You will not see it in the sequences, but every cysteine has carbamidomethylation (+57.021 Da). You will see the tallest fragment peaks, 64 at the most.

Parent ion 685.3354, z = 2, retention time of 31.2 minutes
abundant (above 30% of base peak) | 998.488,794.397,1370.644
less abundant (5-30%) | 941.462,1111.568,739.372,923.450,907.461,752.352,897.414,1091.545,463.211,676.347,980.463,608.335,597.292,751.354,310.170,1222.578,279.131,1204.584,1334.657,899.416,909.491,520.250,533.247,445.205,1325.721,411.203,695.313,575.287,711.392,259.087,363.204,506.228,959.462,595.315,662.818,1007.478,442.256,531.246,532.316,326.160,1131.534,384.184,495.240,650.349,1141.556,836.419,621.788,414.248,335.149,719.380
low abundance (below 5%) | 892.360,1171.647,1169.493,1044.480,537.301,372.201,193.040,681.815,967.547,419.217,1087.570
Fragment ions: b2 = 259.087, y2 = 310.170, y4 = 537.301, y5 = 608.335, y7 = 794.397, y8-18 = 923.450, y8 = 941.462, y9-18 = 980.463, y9 = 998.488, y10 = 1111.568
Proposed sequence: EELGFDAALNYK
Estimated probability: 99%
Cleavages seen: 7 of 11
Taxon: Periconia digitata
Observed mass: 1368.656 Da
Order not shown by the fragments: D6-A7, L9-N10, Y11-K12

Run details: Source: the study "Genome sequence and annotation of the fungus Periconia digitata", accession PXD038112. The sample was taken from Periconia digitata. Proteins were digested with trypsin. Instrument of acquisition: timsTOF Pro.